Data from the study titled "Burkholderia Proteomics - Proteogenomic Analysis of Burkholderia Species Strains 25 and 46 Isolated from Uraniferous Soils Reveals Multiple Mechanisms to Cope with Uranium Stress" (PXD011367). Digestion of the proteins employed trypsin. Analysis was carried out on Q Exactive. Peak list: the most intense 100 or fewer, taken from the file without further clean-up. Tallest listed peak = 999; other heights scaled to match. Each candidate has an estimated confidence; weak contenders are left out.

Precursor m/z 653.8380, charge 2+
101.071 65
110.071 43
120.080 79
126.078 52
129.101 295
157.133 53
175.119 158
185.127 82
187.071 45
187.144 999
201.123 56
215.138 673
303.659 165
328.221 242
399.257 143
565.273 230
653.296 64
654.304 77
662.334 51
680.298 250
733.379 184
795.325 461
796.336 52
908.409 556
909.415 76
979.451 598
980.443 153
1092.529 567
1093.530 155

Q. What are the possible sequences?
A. TILAIDDSATMR, probability 0.99

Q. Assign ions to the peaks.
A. 157.133 is LA-CO internal, 175.119 is y(1), 185.127 is LA internal, 187.144 is a(2), 215.138 is b(2), 328.221 is b(3), 399.257 is b(4), 565.273 is y(5), 680.298 is y(6), 795.325 is y(7), 908.409 is y(8), 909.415 is y(8) isotope, 979.451 is y(9), 1092.529 is y(10), 1093.530 is y(10) isotope